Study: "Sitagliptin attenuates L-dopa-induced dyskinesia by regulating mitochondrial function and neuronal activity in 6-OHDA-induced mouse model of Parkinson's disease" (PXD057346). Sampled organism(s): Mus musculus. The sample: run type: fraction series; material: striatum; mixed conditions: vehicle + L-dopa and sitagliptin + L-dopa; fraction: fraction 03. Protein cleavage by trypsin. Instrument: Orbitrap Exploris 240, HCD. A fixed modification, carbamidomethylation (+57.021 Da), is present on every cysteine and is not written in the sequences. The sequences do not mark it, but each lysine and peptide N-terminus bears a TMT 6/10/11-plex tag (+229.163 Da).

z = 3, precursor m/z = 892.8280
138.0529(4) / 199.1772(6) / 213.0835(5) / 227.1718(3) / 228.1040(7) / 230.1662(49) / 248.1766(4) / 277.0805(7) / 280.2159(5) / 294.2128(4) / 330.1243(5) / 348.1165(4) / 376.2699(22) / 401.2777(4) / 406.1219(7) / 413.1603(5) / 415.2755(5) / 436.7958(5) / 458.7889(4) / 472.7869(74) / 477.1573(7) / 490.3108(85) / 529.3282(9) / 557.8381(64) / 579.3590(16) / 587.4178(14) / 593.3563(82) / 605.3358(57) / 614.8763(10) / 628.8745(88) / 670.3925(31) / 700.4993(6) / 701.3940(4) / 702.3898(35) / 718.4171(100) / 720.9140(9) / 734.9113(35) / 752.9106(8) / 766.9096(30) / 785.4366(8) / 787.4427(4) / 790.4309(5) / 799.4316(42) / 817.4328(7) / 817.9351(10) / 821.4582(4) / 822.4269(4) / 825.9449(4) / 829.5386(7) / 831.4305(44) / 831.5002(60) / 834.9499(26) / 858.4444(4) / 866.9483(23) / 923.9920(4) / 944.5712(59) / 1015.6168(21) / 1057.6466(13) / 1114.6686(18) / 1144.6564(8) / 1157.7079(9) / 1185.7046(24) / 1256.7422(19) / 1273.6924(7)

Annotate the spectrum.
376.2699: y1; 490.3108: y2; 605.3358: y3; 718.4171: y4; 831.5002: y5; 1015.6168: y7; 1144.6564: y8; 1273.6924: y9; 587.4178: b1; 294.2128: b1(2+); 700.4993: b2; 829.5386: b3; 415.2755: b3(2+); 944.5712: b4; 472.7869: b4(2+); 1057.6466: b5; 529.3282: b5(2+); 1114.6686: b6; 557.8381: b6(2+); 1185.7046: b7; 593.3563: b7(2+); 1256.7422: b8; 628.8745: b8(2+); 702.3898: b9(2+); 766.9096: b10(2+); 831.4305: b11(2+); 866.9483: b12(2+); 701.3940: y4-NH3; 822.4269: b11-H2O(2+); 1157.7079: a7; 199.1772: int LI-CO; 227.1718: int LI; 277.0805: int M(+15.99)E; 330.1243: int EEA; 348.1165: int AM(+15.99)E; 406.1219: int M(+15.99)EE; 477.1573: int AM(+15.99)EE; 230.1662: intact tag

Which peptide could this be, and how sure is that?
KIEDLGAAM(+15.99)EEALILDNK (prob. 99%)

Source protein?
Spectrin alpha chain, non-erythrocytic 1 (Sptan1, P16546), residues 2264 to 2281.